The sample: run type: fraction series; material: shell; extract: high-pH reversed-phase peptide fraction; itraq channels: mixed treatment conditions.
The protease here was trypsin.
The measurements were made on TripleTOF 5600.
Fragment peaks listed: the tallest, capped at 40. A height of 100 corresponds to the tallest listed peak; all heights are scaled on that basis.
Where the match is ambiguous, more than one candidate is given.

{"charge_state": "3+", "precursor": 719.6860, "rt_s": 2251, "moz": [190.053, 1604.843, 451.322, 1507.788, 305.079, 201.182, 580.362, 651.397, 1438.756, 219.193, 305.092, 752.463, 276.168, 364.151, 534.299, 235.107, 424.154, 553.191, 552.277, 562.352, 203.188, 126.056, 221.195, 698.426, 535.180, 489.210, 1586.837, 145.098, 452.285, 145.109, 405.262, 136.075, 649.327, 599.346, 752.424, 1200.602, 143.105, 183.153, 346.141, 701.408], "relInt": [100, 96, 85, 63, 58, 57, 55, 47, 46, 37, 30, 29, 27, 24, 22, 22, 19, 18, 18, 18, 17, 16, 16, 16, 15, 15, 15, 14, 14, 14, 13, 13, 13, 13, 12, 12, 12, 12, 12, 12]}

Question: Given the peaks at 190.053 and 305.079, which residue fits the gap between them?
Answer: Observed difference: 115.026. Matching residue: aspartate (D). Residue mass: 115.027.

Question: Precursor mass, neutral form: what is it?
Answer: Subtract 1.00728 from the m/z and multiply the result by 3: 2156.036 Da.

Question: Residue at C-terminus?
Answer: The residue is lysine (K).

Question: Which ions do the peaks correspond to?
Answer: 190.053: b1 | 305.079: b2 | 346.141: int(DFT-H2O) | 364.151: int(DFT) | 424.154: a3 | 451.322: y1 | 535.180: b4-H2O | 553.191: b4 | 562.352: y2-H2O | 580.362: y2 | 651.397: y3 | 1200.602: y8 | 1507.788: y11 | 1586.837: y12-H2O | 1604.843: y12

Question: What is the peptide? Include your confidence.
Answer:
1. [Acetyl]-M[Oxidation]DFTPPPIEDGFTAEK[iTRAQ8plex]	99%

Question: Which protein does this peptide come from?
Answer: Inosine-5'-monophosphate dehydrogenase (Ahy_A02g006598, A0A445EAD2), residues 1 to 16 (other genes whose proteins hold it: 3).

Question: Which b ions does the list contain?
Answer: b1, b2 and b4.